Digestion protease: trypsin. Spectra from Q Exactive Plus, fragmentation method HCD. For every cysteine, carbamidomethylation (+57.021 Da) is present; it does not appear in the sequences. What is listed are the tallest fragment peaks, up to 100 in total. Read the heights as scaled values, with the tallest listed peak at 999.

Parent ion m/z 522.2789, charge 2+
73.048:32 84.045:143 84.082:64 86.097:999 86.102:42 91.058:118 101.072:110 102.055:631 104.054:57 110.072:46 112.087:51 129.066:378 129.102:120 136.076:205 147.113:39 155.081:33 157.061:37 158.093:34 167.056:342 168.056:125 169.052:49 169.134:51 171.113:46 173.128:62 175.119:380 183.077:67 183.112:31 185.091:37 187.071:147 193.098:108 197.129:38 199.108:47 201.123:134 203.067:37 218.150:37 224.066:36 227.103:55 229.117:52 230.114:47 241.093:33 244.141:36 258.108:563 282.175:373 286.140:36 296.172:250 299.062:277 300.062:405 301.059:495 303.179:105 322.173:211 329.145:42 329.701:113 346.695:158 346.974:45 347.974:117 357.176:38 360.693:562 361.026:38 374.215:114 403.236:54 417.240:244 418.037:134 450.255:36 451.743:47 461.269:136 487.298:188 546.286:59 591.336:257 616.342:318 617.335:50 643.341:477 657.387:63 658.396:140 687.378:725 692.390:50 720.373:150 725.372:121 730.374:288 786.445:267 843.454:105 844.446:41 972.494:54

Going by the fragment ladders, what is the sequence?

The precursor, m/z 522.2789 with charge state 2+, has neutral mass 1042.543 Da.

y ladder from the C-terminus, baseline water + proton = 19.018:
y1 175.119: +156.101 = R
y2 303.179: +128.060 = Q
y3 374.215: +71.036 = A
y4 487.298: +113.083 = L/I
y5 616.342: +129.044 = E
y6 687.378: +71.036 = A
y7 786.445: +99.067 = V
Subtracting the last y ion from MH+: 257.11 = maybe A + W, or E + Q; order not shown

The b ions, taken from the N-terminus, build up from a proton (1.007):
b? 129.066: +128.059 = maybe Q, or A + G; order not shown
b? 258.108: +129.042 = E
b? 357.176: +99.068 = V

Together the steps give (128.059 Da)EVAELAQR, with each open stretch written as its mass. Leu and Ile weigh the same, so both are written L.

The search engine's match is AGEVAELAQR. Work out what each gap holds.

128.059 = AG (calculated 128.059)
Its calculated mass is 1042.541 Da, and the precursor gives 1042.543.

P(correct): 0.99
Fragment matches:
- y1, 175.119
- y2, 303.179
- y3, 374.215
- y4, 487.298
- y5, 616.342
- y6, 687.378
- y7, 786.445
- b2, 129.066
- b3, 258.108
- b4, 357.176
- y1-NH3, 158.093
- a2, 101.072
- a3, 230.114
- internal-GEV, 286.140
- Imm-E-H2O, 84.045
- Imm-L/I, 86.097
- Imm-E, 102.055
- Imm-R-NH3, 112.087